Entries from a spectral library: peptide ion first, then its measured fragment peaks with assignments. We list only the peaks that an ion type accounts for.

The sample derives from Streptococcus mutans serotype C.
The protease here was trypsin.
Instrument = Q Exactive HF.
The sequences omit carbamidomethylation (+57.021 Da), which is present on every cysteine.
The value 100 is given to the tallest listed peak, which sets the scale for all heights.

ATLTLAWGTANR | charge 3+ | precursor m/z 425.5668
mz 145.097 intens 27 [a2]
mz 159.091 intens 100 [imm W]
mz 173.092 intens 21 [b2]
mz 175.119 intens 24 [y1]
mz 268.166 intens 5 [b3-H2O]
mz 286.176 intens 14 [b3]
mz 289.161 intens 6 [y2]
mz 360.198 intens 22 [y3]
mz 369.212 intens 6 [b4-H2O]
mz 461.246 intens 19 [y4]
mz 500.258 intens 19 [y5-H2O]
mz 518.268 intens 78 [y5]
mz 686.337 intens 9 [y6-H2O]
mz 704.344 intens 19 [y6]
mz 757.372 intens 21 [y7-H2O]
mz 775.383 intens 8 [y7]
Certainty: very high, 99%